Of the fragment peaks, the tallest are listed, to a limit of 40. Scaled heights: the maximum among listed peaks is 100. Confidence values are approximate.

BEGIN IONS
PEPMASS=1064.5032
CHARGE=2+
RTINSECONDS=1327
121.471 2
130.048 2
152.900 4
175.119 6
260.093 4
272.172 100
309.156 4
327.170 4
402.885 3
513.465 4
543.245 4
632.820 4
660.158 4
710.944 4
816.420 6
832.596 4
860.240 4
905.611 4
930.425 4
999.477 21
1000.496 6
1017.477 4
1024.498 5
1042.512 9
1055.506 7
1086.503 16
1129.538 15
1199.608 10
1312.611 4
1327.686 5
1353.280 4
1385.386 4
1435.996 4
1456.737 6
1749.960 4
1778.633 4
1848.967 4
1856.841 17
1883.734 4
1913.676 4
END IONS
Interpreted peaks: 175.119 (y1 +R); 272.172 (y2 +P); 999.477 (y9); 1086.503 (y10 +S); 1199.608 (y11 +L); 1327.686 (y12 +K); 1456.737 (y13 +E); 327.170 (b3 +PTQ); 543.245 (b5 +SE); 1042.512 (b9); 1129.538 (b10 +S); 1856.841 (b17); 309.156 (b3-H2O); 1024.498 (b9-H2O); 1055.506 (p-H2O 2+)
Call: PTQSEEEKLSPSPTTEDPR [confident]
Monoisotopic mass: 2126.9968 Da | Intensity explained: 69% | Backbone bonds with an ion: 9 of 18 | Order not fixed by the main ion series: P1-Q3, S4-E5, P11-D17

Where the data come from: How were the ions fragmented? By HCD. These are synthetic peptides, not a digest.